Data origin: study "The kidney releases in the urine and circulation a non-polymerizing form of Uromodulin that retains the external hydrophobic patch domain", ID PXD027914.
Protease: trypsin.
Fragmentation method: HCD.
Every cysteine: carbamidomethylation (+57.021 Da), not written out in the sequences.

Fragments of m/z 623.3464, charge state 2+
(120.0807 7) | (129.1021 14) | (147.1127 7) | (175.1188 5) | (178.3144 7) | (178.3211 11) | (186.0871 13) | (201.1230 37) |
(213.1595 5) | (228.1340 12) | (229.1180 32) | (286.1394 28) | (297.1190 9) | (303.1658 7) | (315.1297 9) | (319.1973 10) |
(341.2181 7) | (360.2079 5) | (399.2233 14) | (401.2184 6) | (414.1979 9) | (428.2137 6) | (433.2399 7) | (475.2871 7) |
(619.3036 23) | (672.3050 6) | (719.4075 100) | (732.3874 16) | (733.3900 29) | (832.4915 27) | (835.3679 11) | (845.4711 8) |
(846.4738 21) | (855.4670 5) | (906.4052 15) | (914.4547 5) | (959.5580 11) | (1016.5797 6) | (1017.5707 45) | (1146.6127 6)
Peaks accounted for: y1 147.1127; y3 319.1973; y5 475.2871; y7 719.4075; y7²⁺ 360.2079; y8 832.4915; y10 1017.5707; y11 1146.6127; b2 229.1180; b3 286.1394; b4 414.1979; y1-H2O 129.1021; y6-NH3²⁺ 303.1658; a2 201.1230; GQ internal 186.0871; EGQ-H2O internal 297.1190; EGQ internal 315.1297; PFGV internal 401.2184; EGQL internal 428.2137; immonium F 120.0807
Peptide call: VEGQLPFGVTAK
How sure: 0.99
Theoretical neutral mass: 1244.6765 Da
Backbone bonds with an ion: 8 of 11
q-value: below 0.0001
Observed mass: 1244.678 Da
Order not shown by the fragments: P6-F7, G8-V9, T10-A11